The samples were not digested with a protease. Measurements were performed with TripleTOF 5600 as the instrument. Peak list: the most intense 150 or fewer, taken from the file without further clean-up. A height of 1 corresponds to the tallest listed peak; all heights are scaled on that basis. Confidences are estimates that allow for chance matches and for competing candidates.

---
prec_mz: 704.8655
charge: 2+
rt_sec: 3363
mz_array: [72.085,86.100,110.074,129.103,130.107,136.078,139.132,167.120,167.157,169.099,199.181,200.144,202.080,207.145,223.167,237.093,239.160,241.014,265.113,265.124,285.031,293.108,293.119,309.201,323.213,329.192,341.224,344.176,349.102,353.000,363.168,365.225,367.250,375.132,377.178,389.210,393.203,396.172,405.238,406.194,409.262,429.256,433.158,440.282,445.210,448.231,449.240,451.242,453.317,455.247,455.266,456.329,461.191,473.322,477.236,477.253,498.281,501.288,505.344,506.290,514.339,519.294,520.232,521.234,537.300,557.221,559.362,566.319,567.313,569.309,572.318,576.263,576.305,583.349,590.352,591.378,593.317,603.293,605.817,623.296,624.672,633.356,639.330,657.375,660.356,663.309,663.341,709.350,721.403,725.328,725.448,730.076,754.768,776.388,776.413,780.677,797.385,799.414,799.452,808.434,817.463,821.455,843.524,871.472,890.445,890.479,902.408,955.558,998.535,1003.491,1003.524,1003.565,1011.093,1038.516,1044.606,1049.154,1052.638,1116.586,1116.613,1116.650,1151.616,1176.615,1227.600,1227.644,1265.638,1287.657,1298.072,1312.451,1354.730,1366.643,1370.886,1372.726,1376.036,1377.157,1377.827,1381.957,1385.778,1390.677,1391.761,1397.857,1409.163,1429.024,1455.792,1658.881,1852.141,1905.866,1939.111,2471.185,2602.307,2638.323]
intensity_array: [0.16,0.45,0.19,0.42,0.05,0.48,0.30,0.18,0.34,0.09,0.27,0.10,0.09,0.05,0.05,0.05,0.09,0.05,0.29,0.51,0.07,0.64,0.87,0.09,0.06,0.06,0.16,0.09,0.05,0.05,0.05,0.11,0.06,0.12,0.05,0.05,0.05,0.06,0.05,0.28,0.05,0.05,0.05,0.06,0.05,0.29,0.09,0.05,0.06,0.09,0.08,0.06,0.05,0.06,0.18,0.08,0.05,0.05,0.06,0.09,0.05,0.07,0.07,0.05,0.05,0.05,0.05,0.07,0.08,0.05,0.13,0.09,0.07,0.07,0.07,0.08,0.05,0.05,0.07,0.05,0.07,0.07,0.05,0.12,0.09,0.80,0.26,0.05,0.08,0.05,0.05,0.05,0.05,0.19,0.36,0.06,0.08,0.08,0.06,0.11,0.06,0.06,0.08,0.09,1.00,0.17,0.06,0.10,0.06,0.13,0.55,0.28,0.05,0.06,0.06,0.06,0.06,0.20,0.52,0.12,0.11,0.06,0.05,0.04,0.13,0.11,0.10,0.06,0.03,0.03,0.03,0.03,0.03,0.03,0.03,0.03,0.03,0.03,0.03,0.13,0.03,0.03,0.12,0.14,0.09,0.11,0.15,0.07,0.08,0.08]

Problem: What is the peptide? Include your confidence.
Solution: YELLNISQSRW
Posterior probability: 99%

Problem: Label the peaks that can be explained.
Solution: 136.078 imm(Y), 265.113 a2, 293.108 b2, 344.176 y2-NH3, 406.194 b3, 448.231 y3, 663.309 y5, 776.413 y6, 890.445 y7, 1003.524 y8, 1116.613 y9, 1227.644 y10-H2O

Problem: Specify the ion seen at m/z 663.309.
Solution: Ion: y5. m/z: 663.309. Corresponds to the last 5 residues (SQSRW), charge 1+.

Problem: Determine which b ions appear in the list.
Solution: b2 and b3.

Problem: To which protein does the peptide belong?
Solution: B-cell scaffold protein with ankyrin repeats (BANK1, Q8NDB2), residues 125 to 135.